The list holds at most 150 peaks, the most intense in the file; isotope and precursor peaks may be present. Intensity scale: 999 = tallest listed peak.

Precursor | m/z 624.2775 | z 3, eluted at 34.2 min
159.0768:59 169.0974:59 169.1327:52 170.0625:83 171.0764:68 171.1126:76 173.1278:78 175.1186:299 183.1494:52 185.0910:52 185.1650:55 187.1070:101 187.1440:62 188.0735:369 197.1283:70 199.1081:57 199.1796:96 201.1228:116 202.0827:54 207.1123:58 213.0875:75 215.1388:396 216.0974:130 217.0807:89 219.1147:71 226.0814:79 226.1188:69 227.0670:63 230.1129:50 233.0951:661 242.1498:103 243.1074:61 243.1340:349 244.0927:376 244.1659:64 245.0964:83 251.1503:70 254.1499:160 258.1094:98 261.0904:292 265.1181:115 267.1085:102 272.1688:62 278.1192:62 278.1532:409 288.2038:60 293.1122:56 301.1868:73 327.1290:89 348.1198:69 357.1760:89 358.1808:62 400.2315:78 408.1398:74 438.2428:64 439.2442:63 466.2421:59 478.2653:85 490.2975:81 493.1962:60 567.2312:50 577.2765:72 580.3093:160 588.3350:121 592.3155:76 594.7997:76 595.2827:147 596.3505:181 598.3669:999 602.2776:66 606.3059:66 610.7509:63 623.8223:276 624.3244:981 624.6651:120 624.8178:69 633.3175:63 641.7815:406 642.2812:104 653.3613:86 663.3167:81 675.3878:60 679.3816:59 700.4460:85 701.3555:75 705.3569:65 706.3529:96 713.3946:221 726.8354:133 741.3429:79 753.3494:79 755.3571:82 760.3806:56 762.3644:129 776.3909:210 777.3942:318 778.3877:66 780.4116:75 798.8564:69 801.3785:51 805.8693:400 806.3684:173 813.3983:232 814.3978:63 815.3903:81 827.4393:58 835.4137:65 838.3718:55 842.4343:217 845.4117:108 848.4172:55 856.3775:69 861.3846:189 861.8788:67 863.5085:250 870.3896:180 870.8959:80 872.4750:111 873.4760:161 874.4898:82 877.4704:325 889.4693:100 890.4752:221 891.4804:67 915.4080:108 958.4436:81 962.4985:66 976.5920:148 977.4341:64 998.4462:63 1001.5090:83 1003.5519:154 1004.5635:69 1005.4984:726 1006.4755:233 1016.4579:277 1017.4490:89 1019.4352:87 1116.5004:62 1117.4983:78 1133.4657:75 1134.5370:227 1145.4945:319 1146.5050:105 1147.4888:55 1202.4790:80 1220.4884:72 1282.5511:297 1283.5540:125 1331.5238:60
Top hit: MESAGIHETC(+57.02)YNSIMK
Confidence: 99%
Mods: carbamidomethylation on C10
Chemical formula: C77H123N21O27S3
Calculated mass: 1869.8059 Da
Mass error: +2.5 ppm
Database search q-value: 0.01
Precursor neutral mass: 1869.811 Da
Termini: one end was not made by the enzyme
Residues the ladder does not order: G5-I6, C10-Y11, S13-I14, M15-K16
Matched peaks:
y2 +MK	278.15
y4 +SI	478.27
y5 +N	592.32
y7 +C(+57.02)Y	915.41
y8 +T	1016.46
y9 +E	1145.49
y10 +H	1282.55
y10++	641.78
y12++ +GI	726.84
y14++ +SA	805.87
y15++ +E	870.39
b2 +ME	261.09
b3 +S	348.12
y8-H2O	998.45
y13-H2O++	753.35
y15-H2O++	861.38
a2	233.10
SAG internal	216.10
AGI internal	242.15
y10++ 13C	642.28
y14++ 13C	806.37
y15-H2O++ 13C	861.88
y15++ 13C	870.90
y9 13C	1146.51
y10 13C	1283.55

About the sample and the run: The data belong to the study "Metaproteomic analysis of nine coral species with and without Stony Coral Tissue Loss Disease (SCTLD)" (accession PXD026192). The sample: organism: Dichocoenia stokesii; material: coral nubbin (tissue with skeleton). Proteins were proteolysed with trypsin. The peptides were measured on Orbitrap Fusion Lumos.